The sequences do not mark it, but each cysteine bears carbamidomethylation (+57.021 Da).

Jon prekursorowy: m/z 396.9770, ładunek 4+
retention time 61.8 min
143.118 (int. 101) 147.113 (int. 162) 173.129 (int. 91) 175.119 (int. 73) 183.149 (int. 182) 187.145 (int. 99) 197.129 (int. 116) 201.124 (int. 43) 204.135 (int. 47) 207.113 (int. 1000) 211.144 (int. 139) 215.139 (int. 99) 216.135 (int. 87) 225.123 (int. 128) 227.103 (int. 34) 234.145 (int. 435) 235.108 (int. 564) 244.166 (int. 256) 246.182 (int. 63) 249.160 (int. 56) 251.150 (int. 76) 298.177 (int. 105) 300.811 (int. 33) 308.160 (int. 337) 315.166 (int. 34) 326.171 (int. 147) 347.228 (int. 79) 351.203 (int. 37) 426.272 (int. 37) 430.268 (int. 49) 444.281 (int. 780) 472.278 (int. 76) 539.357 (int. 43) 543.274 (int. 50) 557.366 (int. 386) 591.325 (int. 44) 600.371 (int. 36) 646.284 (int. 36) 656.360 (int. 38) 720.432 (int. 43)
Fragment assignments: 147.113: y1, 246.182: y2, 472.278: y4, 600.371: y5, 543.274: b5, 656.360: b6, 143.118: a2
Leading candidate: AVKDELLSEKPEVK (strong)
Calculated monoisotopic mass: 1583.8770 Da
Probably co-isolated: AYIPISK (2+), giving 234.145: y2, 235.108: b2, 347.228: y3, 444.281: y4, 557.366: y5, 720.432: y6

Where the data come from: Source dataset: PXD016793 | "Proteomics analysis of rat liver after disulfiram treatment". Organism(s): Rattus norvegicus. Conditions of this sample: strain: Sprague-Dawley; material: liver; treatment: disulfiram; dose: 100 mg/kg body weight; medium: standard diet; time: 12 weeks. The protein sample was treated with trypsin for digestion. Fragmentation was carried out by HCD, with Q Exactive as the instrument.